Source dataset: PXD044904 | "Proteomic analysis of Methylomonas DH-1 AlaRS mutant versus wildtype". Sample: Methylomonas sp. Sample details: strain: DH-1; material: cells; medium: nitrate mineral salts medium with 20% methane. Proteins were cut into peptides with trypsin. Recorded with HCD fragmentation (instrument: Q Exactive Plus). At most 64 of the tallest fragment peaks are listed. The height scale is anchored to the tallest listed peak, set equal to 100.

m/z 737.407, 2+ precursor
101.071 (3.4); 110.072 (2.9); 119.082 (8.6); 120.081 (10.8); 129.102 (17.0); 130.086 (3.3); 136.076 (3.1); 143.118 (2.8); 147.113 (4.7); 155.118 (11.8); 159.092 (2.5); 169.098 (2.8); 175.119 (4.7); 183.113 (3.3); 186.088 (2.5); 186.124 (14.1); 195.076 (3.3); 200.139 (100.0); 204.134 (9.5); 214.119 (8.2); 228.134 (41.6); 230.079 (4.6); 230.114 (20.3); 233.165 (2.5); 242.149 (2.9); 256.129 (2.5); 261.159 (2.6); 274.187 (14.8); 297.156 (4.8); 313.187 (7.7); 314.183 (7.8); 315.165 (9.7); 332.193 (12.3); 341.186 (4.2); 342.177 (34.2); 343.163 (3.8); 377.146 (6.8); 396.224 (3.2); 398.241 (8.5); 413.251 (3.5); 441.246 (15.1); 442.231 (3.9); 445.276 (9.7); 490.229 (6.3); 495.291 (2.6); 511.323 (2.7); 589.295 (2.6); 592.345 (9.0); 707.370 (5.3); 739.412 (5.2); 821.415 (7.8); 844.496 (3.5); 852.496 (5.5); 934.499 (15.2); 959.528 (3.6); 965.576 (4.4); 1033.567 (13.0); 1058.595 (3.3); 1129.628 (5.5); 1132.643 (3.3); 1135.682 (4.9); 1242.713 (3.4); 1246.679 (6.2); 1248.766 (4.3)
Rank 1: [Carbamidomethyl]-GINVVLNDFLQGK
Conf.: moderate
Next best: none close
Labelled peaks: 101.071 -> imm(Q); 120.081 -> imm(F); 129.102 -> y1-H2O; 130.086 -> y1-NH3; 147.113 -> y1; 186.088 -> internal QG; 186.124 -> y2-H2O; 200.139 -> a2; 204.134 -> y2; 214.119 -> internal NV; 228.134 -> b2; 230.079 -> internal ND; 233.165 -> internal FL-CO; 242.149 -> internal LQ; 261.159 -> internal FL; 313.187 -> internal NVV; 314.183 -> a3; 315.165 -> y3-NH3; 332.193 -> y3; 342.177 -> b3; 343.163 -> internal LND; 377.146 -> internal NDF; 413.251 -> a4; 441.246 -> b4; 442.231 -> internal VLND; 445.276 -> y4; 490.229 -> internal LNDF; 592.345 -> y5; 707.370 -> y6; 821.415 -> y7; 934.499 -> y8; 1033.567 -> y9; 1132.643 -> y10; 1246.679 -> y11